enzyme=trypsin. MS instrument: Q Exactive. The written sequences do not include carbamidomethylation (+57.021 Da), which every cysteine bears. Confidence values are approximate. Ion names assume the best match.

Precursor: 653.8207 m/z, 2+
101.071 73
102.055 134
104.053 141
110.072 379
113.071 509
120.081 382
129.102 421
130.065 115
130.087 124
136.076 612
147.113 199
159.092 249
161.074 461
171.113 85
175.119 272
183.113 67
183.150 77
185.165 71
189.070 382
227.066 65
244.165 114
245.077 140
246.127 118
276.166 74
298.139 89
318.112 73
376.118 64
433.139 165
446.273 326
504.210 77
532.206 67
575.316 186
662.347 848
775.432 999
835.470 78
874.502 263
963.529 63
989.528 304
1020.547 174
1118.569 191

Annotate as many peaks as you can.
775.432 = y7 | 662.347 = y6 | 161.074 = a2 | 189.070 = b2 | 446.273 = y4 | 989.528 = y9 | 175.119 = y1 | 874.502 = y8 | 1118.569 = y10 | 575.316 = y5 | 433.139 = b4 | 104.053 = immonium M | 245.077 = int(ED) | 102.055 = immonium E | 171.113 = int(GL) | 504.210 = a5 | 276.166 = y2 | 318.112 = b3 | 532.206 = b5 | 227.066 = int(ED-18) | 376.118 = int(MED)

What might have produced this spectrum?
GMEDVLSEGLTR [0.99]

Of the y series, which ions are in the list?
y1, y2, y4, y5, y6, y7, y8, y9 and y10.

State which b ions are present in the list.
b2, b3, b4 and b5.

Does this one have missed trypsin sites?
Missed sites: 0.

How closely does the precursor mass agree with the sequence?
Error in ppm: +2.6 (calculated m/z 653.8190).